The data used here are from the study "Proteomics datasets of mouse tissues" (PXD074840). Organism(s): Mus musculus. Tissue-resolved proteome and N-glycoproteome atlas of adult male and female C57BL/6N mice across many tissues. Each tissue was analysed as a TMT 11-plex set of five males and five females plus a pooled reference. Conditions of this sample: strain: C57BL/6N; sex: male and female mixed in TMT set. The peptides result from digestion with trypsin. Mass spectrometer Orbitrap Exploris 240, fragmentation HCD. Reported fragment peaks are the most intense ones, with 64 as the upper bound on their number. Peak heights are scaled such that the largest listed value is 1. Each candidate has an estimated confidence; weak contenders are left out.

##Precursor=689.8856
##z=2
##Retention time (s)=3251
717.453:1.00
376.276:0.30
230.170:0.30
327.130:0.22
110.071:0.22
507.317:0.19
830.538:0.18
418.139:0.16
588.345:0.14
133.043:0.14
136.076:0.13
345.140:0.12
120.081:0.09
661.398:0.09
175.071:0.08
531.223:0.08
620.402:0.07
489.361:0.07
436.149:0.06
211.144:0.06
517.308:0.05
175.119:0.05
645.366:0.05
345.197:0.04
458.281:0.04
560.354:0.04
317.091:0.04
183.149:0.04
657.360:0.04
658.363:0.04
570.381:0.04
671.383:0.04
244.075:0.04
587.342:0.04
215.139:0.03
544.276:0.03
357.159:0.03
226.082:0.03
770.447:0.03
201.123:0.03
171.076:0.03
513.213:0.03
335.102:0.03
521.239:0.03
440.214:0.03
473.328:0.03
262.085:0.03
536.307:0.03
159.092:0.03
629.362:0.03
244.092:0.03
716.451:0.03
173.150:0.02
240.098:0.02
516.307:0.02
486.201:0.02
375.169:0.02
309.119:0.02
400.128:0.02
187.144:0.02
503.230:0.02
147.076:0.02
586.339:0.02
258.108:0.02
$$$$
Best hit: SSC[Carbamidomethyl]TIIPLMK[TMT6plex]
P(correct): 99%
Molecular formula: C57[13C]4H108N13[15N]O17S2; Intensity explained: 57%; Bonds covered: 8 of 9; Source protein: Fatty acid synthase (Fasn, P19096); Protein positions: 777-786; Organism: Mus musculus; Order taken from the database: none
Fragment assignments:
133.043  imm. C(cam)
147.076  a2
175.071  b2
183.149  IP-28 internal
187.144  TI-28 internal
211.144  IP internal
215.139  TI internal
230.170  cleaved tag
244.075  C[Carbamidomethyl]T-18 internal
262.085  C[Carbamidomethyl]T internal
317.091  b3-18
335.102  b3
357.159  C[Carbamidomethyl]TI-18 internal
375.169  C[Carbamidomethyl]TI internal
376.276  y1
418.139  b4-18
436.149  b4
507.317  y2
531.223  b5-18
620.402  y3
717.453  y4
830.538  y5